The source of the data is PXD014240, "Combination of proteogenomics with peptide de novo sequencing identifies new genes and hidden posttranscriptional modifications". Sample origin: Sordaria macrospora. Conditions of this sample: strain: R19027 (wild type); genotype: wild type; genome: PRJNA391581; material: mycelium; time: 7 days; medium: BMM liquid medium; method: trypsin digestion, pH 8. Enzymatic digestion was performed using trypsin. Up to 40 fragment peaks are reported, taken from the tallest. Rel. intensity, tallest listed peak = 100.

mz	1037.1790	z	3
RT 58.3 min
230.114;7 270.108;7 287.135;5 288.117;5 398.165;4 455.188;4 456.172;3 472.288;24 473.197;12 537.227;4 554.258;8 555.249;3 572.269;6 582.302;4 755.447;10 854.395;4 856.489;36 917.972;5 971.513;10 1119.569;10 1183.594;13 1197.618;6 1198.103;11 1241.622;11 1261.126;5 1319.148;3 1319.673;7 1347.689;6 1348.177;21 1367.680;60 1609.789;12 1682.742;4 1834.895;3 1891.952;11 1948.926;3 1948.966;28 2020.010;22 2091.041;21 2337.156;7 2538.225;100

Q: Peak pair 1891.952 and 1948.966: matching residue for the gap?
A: The residue matching the gap of 57.014 is glycine (G), residue mass 57.021.

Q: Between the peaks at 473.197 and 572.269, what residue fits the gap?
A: With a residue mass of 99.068, valine (V) matches the gap of 99.072.

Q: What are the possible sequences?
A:
#1 DATQGVGSGVFAAGGPQGGKPSPDDTPSVPLSR - near certain, 99%

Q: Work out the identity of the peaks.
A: 230.11 [int. TQ], 270.11 [b3-H2O], 287.14 [int. TQG], 288.12 [b3], 398.17 [b4-H2O], 455.19 [b5-H2O], 456.17 [b5-NH3], 472.29 [y4], 473.20 [b5], 554.26 [b6-H2O], 555.25 [b6-NH3], 572.27 [b6], 755.45 [y7], 854.40 [b10-H2O], 856.49 [y8], 917.97 [y18++], 971.51 [y9], 1119.57 [y23++], 1183.59 [y11], 1197.62 [y25++], 1261.13 [y27-NH3++], 1319.15 [y28++], 1347.69 [y29++], 1367.68 [y13], 1609.79 [y16], 1834.90 [y18], 1891.95 [y19], 1948.97 [y20], 2020.01 [y21], 2091.04 [y22], 2337.16 [y24], 2538.23 [y27]